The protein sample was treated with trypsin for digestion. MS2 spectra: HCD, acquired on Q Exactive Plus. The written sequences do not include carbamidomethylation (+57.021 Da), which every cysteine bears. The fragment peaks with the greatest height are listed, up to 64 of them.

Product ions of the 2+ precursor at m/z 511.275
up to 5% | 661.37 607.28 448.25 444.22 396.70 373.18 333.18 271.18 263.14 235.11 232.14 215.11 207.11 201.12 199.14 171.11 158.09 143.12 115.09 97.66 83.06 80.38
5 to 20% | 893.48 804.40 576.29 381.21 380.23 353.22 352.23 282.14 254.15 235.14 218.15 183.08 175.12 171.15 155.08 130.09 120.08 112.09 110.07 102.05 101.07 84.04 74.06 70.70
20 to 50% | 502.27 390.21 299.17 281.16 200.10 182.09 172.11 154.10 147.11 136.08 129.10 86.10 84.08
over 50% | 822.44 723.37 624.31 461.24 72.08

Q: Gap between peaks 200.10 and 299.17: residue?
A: Difference 99.07, in line with valine (V) (residue mass 99.07).

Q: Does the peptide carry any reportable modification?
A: No reportable modification.

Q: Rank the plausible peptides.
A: QAVVYAGTGR 99%

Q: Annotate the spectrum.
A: 72.08 is imm(V), 74.06 is imm(T), 84.04 is imm(Q-NH3), 101.07 is a(1), 112.09 is imm(R-NH3), 136.08 is imm(Y), 143.12 is int AV-CO, 158.09 is y(1)-NH3, 171.11 is int AV, 171.15 is int VV-CO, 172.11 is a(2), 175.12 is y(1), 182.09 is b(2)-H2O, 183.08 is b(2)-NH3, 199.14 is int VV, 200.10 is b(2), 207.11 is int YA-CO, 215.11 is y(2)-NH3, 232.14 is y(2), 235.11 is int YA, 235.14 is int VY-CO, 263.14 is int VY, 271.18 is a(3), 281.16 is b(3)-H2O, 282.14 is b(3)-NH3, 299.17 is b(3), 373.18 is y(4)-NH3, 380.23 is b(4)-H2O, 381.21 is b(4)-NH3, 390.21 is y(4), 444.22 is y(5)-NH3, 461.24 is y(5), 502.27 is precursor-H2O(2+), 607.28 is y(6)-NH3, 624.31 is y(6), 723.37 is y(7), 822.44 is y(8), 893.48 is y(9)

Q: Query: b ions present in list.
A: b2 and b3.

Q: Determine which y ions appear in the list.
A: y1, y2, y4, y5, y6, y7, y8 and y9.

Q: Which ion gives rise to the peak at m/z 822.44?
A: Assignment for m/z 822.44: y(8), i.e. the last 8 residues (VVYAGTGR), charge 1+.